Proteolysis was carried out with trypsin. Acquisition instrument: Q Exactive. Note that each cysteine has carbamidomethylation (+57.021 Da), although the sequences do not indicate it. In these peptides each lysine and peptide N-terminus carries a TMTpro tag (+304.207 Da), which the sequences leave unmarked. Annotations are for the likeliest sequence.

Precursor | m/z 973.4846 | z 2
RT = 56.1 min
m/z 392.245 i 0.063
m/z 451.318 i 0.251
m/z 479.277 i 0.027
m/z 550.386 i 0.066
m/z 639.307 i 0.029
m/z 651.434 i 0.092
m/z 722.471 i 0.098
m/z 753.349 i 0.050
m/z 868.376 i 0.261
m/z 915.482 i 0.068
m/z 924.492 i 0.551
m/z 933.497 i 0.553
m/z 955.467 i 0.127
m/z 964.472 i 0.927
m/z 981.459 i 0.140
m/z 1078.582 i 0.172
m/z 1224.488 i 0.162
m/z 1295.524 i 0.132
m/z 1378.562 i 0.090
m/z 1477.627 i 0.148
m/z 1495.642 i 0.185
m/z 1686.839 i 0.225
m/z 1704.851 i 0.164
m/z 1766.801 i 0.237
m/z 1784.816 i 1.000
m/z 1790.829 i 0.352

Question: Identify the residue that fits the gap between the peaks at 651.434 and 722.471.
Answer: A residue mass of 71.037, that of alanine (A), matches the observed gap of 71.037.

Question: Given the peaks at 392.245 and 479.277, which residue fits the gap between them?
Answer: The observed gap, 87.032, agrees with the residue mass of serine (S), 87.032.

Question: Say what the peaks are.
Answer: 451.32 (y1) | 550.39 (y2) | 651.43 (y3) | 722.47 (y4) | 1078.58 (y6) | 392.25 (b1) | 479.28 (b2) | 639.31 (b3) | 753.35 (b4) | 868.38 (b5) | 981.46 (b6) | 1224.49 (b7) | 1295.52 (b8) | 1495.64 (b10) | 1378.56 (b9-H2O) | 1477.63 (b10-H2O) | 924.49 (parent-H3PO4 2+) | 964.47 (parent-H2O 2+)

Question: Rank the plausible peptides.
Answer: SSCNDLY[Phospho]ATVK
Probability: 99%

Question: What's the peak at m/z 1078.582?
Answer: m/z 1078.582 is identified as y6, representing the last 6 residues (LYATVK), charge 1+.

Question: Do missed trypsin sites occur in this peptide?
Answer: No missed sites.

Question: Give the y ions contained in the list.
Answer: y1, y2, y3, y4 and y6.